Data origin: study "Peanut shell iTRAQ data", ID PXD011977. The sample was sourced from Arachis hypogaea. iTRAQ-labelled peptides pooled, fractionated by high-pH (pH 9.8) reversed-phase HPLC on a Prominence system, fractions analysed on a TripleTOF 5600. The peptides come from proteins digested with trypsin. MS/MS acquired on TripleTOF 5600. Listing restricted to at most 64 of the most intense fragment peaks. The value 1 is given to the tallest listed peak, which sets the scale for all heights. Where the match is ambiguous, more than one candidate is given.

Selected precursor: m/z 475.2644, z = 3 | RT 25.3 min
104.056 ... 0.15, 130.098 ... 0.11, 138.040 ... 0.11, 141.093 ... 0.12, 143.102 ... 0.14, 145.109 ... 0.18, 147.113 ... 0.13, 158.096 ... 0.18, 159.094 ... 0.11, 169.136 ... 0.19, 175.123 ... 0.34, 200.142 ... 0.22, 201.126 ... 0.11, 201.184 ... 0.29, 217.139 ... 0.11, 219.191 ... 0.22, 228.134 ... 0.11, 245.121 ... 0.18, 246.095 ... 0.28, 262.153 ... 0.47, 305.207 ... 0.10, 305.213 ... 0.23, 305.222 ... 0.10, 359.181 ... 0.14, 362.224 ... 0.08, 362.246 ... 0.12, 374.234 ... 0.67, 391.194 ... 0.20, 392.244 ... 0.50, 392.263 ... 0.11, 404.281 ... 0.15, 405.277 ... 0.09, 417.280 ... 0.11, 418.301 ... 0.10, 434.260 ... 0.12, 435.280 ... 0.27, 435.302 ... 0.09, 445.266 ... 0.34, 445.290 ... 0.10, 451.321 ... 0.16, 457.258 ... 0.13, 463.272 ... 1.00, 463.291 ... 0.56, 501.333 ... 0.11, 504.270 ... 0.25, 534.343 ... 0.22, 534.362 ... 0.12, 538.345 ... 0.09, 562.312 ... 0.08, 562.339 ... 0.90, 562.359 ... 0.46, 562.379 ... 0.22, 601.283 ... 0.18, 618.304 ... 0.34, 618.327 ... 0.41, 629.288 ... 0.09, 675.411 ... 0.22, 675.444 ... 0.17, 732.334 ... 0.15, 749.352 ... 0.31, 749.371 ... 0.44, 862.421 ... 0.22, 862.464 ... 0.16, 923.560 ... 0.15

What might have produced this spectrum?
1) (itraq8)-SAVLMNLESR	confident

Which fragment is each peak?
imm. M: 104.056
y1-NH3: 158.096
y1: 175.123
y2-NH3: 245.121
y2: 262.153
cleaved tag: 305.213
LMN internal: 359.181
y3: 391.194
b1: 392.244
a2: 435.280
b2-H2O: 445.266
b2: 463.291
y4: 504.270
a3: 534.362
b3: 562.359
y5-NH3: 601.283
y5: 618.327
b4: 675.444
y6-NH3: 732.334
y6: 749.352
y7: 862.464

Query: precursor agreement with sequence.
m/z calculated: 475.2675. Resulting error: -6.6 ppm.

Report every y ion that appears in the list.
y1, y2, y3, y4, y5, y6 and y7.